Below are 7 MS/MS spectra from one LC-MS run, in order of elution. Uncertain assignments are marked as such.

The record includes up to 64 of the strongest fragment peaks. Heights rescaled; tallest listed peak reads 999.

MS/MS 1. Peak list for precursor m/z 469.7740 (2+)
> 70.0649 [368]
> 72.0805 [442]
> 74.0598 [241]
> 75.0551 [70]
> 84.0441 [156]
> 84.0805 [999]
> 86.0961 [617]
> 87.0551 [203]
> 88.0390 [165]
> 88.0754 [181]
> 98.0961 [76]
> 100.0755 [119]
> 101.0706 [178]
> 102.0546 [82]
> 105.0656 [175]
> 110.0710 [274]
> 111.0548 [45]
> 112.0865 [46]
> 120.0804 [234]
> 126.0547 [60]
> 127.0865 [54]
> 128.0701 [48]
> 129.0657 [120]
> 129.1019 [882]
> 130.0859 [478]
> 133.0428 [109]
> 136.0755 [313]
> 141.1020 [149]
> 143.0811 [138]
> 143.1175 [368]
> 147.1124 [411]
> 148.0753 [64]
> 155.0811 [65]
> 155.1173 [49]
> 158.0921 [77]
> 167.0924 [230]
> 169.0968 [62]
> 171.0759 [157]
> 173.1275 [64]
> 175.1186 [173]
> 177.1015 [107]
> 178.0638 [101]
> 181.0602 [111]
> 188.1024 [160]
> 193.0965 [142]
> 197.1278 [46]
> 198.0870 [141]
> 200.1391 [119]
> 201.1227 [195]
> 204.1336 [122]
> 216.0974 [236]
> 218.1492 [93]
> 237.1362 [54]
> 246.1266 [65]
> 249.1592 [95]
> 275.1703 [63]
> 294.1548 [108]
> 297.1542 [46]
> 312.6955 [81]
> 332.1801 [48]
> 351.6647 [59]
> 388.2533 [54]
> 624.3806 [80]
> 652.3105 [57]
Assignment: NTVH[Carbamidomethyl]VLAK (50%)
Marked peaks:
147.1124 y(1)
218.1492 y(2)
624.3806 y(5)
312.6955 y(5)^2
216.0974 b(2)
129.1019 y(1)-H2O
130.0859 y(1)-NH3
200.1391 y(2)-H2O
201.1227 y(2)-NH3
198.0870 b(2)-H2O
297.1542 b(3)-H2O
87.0551 a(1)
188.1024 a(2)
72.0805 Imm-V
74.0598 Imm-T
84.0805 Imm-K-NH3
86.0961 Imm-L/I
110.0710 Imm-H

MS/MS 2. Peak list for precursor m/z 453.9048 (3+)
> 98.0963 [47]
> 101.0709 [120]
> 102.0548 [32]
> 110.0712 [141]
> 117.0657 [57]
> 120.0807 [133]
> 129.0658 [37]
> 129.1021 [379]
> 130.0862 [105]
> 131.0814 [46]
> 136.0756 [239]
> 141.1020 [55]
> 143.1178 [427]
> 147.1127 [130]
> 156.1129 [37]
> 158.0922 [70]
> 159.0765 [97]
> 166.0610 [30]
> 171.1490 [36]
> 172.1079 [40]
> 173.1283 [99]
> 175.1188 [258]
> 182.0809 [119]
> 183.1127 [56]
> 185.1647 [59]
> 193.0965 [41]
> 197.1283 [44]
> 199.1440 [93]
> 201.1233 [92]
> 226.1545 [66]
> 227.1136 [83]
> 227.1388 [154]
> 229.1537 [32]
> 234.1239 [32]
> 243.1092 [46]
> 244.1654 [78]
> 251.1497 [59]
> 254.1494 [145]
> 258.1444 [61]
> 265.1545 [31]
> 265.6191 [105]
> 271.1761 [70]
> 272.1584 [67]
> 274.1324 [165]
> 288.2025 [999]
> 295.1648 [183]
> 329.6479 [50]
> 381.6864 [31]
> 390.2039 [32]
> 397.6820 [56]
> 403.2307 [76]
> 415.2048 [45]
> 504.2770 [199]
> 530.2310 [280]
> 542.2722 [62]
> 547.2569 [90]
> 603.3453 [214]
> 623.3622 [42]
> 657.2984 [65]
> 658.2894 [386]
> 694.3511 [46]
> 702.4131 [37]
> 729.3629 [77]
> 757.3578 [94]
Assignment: [Carbamidomethyl]-SRNDQVVTDLR (50%)
Marked peaks:
175.1188 y(1)
288.2025 y(2)
403.2307 y(3)
504.2770 y(4)
603.3453 y(5)
702.4131 y(6)
415.2048 b(3)
530.2310 b(4)
265.6191 b(4)^2
658.2894 b(5)
329.6479 b(5)^2
757.3578 b(6)
158.0922 y(1)-NH3
271.1761 y(2)-NH3
117.0657 a(1)
729.3629 a(6)
101.0709 Imm-Q

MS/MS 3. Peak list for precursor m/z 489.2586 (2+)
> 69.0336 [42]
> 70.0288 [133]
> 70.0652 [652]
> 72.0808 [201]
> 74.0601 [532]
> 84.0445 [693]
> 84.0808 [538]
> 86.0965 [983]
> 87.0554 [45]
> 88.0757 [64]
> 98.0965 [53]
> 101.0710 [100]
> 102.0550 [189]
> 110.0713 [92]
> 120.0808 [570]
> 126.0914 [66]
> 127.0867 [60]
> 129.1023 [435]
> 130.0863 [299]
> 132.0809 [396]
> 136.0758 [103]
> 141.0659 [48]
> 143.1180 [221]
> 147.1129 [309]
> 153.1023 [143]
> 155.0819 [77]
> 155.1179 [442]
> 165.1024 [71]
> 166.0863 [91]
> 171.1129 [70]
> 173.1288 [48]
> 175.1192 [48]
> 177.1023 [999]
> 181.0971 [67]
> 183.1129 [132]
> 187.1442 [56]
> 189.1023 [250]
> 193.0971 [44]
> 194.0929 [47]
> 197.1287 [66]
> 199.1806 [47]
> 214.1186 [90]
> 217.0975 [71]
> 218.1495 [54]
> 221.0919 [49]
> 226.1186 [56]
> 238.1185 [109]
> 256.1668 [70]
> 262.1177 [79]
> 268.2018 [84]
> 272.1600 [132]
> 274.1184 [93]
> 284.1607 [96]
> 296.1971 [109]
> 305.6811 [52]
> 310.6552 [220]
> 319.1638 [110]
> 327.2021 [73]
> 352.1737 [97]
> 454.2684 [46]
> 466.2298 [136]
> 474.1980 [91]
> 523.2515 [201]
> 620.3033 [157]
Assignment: unassigned

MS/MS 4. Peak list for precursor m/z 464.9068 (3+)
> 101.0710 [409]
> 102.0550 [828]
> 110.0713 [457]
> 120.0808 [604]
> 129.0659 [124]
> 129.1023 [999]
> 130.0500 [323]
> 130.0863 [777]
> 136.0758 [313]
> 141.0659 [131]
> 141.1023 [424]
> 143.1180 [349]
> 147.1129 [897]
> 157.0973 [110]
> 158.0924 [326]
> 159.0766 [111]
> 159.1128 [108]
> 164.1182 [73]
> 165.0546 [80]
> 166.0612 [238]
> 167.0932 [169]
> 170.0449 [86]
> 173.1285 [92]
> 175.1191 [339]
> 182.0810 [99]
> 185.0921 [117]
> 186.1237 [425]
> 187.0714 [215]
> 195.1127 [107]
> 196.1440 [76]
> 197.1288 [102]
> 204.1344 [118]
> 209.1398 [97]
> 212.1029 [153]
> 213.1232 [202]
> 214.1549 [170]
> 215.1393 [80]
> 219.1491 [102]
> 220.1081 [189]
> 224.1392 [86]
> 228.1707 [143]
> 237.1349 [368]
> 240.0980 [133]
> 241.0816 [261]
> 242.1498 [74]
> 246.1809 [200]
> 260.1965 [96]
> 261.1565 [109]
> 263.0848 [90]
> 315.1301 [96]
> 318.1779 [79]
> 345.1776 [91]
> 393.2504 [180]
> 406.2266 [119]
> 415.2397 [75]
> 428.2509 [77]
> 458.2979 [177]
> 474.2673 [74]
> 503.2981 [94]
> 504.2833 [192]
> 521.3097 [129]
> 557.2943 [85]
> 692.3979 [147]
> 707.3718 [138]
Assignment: [Carbamidomethyl]-KLEEEGEQFVK (75%)
Marked peaks:
147.1129 y(1)
246.1809 y(2)
393.2504 y(3)
197.1288 y(3)^2
521.3097 y(4)
261.1565 y(4)^2
707.3718 y(6)
186.1237 b(1)
428.2509 b(3)
557.2943 b(4)
129.1023 y(1)-H2O
130.0863 y(1)-NH3
228.1707 y(2)-H2O
503.2981 y(4)-H2O
504.2833 y(4)-NH3
141.1023 b(2)-H2O^2
315.1301 int(GEQ)
101.0710 Imm-Q
102.0550 Imm-E
120.0808 Imm-F

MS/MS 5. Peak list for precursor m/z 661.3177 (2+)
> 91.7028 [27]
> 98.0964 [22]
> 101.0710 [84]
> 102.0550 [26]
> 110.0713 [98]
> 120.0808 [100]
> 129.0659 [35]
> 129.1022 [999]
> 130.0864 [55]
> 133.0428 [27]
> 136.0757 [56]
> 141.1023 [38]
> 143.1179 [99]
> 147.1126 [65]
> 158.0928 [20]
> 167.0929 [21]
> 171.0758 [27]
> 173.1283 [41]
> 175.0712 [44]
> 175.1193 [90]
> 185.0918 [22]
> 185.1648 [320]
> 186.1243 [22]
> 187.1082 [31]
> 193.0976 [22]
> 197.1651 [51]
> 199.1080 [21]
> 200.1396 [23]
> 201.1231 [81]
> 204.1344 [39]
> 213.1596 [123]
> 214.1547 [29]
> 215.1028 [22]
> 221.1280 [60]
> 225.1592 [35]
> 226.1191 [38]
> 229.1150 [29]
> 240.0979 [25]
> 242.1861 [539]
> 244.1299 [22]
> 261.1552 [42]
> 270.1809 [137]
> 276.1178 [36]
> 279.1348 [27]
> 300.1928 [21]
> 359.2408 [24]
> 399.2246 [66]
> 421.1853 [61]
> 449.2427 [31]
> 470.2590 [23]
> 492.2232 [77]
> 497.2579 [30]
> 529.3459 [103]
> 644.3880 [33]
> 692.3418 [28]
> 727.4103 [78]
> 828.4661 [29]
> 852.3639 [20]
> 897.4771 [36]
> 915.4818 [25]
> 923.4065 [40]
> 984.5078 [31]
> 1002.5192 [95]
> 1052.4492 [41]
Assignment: [Carbamidomethyl]-VLEAC[Carbamidomethyl]SIAC[Carbamidomethyl]NK (70%)
Marked peaks:
147.1126 y(1)
261.1552 y(2)
421.1853 y(3)
492.2232 y(4)
692.3418 y(6)
852.3639 y(7)
923.4065 y(8)
1052.4492 y(9)
270.1809 b(2)
399.2246 b(3)
470.2590 b(4)
130.0864 y(1)-NH3
244.1299 y(2)-NH3
129.1022 a(1)
242.1861 a(2)
173.1283 int(SI-CO)
201.1231 int(SI)
102.0550 Imm-E
133.0428 Imm-C(cam)

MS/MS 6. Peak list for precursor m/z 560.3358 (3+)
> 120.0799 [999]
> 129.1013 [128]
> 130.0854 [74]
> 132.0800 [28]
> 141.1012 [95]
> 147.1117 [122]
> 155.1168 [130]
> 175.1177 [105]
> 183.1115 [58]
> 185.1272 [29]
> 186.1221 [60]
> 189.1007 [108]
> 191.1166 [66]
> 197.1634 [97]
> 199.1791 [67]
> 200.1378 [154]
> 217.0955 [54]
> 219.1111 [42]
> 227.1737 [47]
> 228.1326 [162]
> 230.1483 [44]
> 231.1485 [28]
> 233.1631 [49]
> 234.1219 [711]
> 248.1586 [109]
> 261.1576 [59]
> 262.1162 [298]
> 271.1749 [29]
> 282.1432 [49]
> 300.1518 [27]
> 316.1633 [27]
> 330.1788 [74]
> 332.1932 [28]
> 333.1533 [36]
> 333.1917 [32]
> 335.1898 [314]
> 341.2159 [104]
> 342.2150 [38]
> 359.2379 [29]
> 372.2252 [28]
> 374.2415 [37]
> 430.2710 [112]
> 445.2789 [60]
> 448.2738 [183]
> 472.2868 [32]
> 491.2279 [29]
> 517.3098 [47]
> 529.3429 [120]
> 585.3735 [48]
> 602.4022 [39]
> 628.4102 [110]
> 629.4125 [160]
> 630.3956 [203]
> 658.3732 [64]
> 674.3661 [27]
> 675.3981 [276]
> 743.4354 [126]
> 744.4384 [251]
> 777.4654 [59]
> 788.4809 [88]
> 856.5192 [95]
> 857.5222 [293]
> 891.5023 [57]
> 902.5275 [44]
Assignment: [Carbamidomethyl]-KFLIAFNINLLSTK (85%)
Bond coverage: 10 of 13
Marked peaks:
147.1117 y(1)
248.1586 y(2)
335.1898 y(3)
448.2738 y(4)
675.3981 y(6)
788.4809 y(7)
902.5275 y(8)
186.1221 b(1)
333.1917 b(2)
630.3956 b(5)
777.4654 b(6)
891.5023 b(7)
129.1013 y(1)-H2O
130.0854 y(1)-NH3
230.1483 y(2)-H2O
658.3732 y(6)-NH3
316.1633 b(2)-NH3
271.1749 b(4)-H2O^2
602.4022 a(5)
332.1932 int(IAF)
333.1533 int(AFN)
341.2159 int(INL)
374.2415 int(FLI)
445.2789 int(FLIA)
120.0799 Imm-F

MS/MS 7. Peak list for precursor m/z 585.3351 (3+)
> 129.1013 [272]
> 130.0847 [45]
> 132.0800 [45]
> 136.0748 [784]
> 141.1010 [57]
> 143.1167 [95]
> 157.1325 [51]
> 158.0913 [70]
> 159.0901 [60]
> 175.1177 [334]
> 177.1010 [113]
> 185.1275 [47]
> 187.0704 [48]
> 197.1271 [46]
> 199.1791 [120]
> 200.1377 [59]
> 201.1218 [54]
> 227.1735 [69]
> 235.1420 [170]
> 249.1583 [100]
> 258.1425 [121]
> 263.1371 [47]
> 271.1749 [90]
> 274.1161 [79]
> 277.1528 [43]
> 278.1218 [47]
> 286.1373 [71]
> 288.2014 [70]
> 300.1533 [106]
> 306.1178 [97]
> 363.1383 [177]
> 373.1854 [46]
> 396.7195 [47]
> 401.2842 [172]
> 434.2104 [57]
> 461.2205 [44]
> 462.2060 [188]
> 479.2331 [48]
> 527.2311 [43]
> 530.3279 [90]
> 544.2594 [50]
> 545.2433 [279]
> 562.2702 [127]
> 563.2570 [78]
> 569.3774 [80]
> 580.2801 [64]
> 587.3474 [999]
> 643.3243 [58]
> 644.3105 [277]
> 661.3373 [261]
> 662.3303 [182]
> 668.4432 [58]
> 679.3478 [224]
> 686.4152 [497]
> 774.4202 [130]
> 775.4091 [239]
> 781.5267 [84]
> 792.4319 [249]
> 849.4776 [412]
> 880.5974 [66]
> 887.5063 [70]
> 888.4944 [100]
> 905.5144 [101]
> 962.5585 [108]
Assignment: QH[Carbamidomethyl]GVTVILYVGEILR (55%); or [Carbamidomethyl]-QHGVTVILYVGEILR (15%)
Marked peaks, assuming the first:
175.1177 y(1)
288.2014 y(2)
401.2842 y(3)
530.3279 y(4)
587.3474 y(5)
686.4152 y(6)
849.4776 y(7)
962.5585 y(8)
479.2331 b(4)
580.2801 b(5)
679.3478 b(6)
792.4319 b(7)
396.7195 b(7)^2
905.5144 b(8)
158.0913 y(1)-NH3
271.1749 y(2)-NH3
306.1178 b(2)-NH3
363.1383 b(3)-NH3
461.2205 b(4)-H2O
462.2060 b(4)-NH3
562.2702 b(5)-H2O
563.2570 b(5)-NH3
661.3373 b(6)-H2O
774.4202 b(7)-H2O
775.4091 b(7)-NH3
887.5063 b(8)-H2O
888.4944 b(8)-NH3
187.0704 int(GE)
199.1791 int(IL-CO)
201.1218 int(VT)
227.1735 int(IL)
235.1420 int(YV-CO)
249.1583 int(LY-CO)
258.1425 int(GVT)
263.1371 int(YV)
277.1528 int(LY)
286.1373 int(VGE)
300.1533 int(GEI)
136.0748 Imm-Y

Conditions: Runs compare knockout and wild-type samples across two acquisition batches. The later batch pairs liver and lung samples from individual knockout and wild-type animals; the earlier batch splits samples into H and L groups. The sample: genotype: wild type. The digest was prepared with trypsin. The fragmentation method was HCD.